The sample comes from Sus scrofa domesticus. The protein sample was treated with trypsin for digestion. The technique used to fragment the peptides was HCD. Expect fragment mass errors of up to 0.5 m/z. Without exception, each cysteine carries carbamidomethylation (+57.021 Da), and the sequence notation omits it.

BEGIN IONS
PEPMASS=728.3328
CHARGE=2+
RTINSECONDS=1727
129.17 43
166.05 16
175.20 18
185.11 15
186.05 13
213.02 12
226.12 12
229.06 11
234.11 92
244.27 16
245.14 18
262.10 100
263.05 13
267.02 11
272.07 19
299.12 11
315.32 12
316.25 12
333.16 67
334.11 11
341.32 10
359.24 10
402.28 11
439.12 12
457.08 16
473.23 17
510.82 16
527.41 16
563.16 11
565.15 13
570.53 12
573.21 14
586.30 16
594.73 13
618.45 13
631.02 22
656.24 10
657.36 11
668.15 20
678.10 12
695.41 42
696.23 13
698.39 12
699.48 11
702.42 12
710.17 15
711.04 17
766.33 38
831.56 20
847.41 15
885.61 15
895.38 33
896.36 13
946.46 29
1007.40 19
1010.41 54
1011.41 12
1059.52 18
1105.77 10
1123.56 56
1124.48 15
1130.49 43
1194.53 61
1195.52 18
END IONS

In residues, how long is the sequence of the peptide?
It has 13 residues.

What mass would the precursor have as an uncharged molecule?
Neutral mass = 2 × (m/z − 1.00728) = 1454.651 Da.

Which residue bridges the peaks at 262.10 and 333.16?
Delta = 71.06; match: alanine (A) (residue mass 71.04).

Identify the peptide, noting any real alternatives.
NFALDEAGQRSTM[Oxidation]
Reliability: firm, 99%

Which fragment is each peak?
y(1) = 166.05, a(2) = 234.11, b(2)-NH3 = 245.14, b(2) = 262.10, y(2) = 267.02, b(3) = 333.16, y(6) = 695.41, y(6) M+1 = 696.23, y(7) = 766.33, y(8) = 895.38, y(8) M+1 = 896.36, b(9) = 946.46, y(9) = 1010.41, y(9) M+1 = 1011.41, y(10) = 1123.56, y(10) M+1 = 1124.48, y(11) = 1194.53, y(11) M+1 = 1195.52

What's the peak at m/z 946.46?
The peak at m/z 946.46 comes from b(9), that is, the first 9 residues (NFALDEAGQ), charge 1+.

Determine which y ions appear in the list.
y1, y2, y6, y7, y8, y9, y10 and y11.

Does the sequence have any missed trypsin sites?
Yes, 1: after R10.

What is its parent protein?
Plasma membrane ascorbate-dependent reductase CYBRD1 (A0A481BNG1), residues 329 to 341; it is shared, with other genes numbering 3.